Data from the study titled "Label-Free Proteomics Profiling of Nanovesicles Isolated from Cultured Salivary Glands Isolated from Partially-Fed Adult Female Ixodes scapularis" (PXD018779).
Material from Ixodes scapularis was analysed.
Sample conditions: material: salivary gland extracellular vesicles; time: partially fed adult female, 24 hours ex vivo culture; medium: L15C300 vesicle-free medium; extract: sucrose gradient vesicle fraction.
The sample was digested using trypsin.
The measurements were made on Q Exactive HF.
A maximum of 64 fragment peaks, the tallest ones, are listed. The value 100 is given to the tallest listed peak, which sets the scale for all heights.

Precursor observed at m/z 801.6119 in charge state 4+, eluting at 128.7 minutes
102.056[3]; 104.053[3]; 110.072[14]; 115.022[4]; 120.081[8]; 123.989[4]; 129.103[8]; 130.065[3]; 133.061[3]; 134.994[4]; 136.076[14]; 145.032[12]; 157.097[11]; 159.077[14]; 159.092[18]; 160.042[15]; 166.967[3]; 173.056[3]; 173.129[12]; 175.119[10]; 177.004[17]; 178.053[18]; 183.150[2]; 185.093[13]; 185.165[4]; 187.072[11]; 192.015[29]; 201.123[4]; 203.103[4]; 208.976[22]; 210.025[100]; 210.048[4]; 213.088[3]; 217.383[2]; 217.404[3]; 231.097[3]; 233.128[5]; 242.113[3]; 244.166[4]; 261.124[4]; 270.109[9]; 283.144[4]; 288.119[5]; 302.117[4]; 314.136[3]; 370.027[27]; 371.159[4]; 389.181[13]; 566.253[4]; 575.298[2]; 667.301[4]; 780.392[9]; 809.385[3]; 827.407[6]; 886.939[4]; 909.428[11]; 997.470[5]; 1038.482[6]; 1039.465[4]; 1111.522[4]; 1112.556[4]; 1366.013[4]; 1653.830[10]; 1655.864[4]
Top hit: DATTTETMMTQAMHPLYNKEELTEFDR (90%)
Chemical formula: C135H211N35O49S3
Monoisotopic mass: 3202.4257 Da
Error: -2.2 ppm
Intensity explained: 27%
Bond coverage: 10 of 26
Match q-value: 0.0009
Observed mass: 3202.418 Da
Explained peaks: 102.06 immonium E | 104.05 immonium M | 110.07 immonium H | 120.08 immonium F | 136.08 immonium Y | 159.08 a2 | 175.12 y1 | 187.07 b2 | 270.11 b3-H2O | 288.12 b3 | 371.16 b4-H2O | 566.25 y4 | 667.30 y5 | 780.39 y6 | 827.41 y13²⁺ | 886.94 y14-H2O²⁺ | 909.43 y7 | 1038.48 y8 | 1111.52 y18²⁺ | 1653.83 y13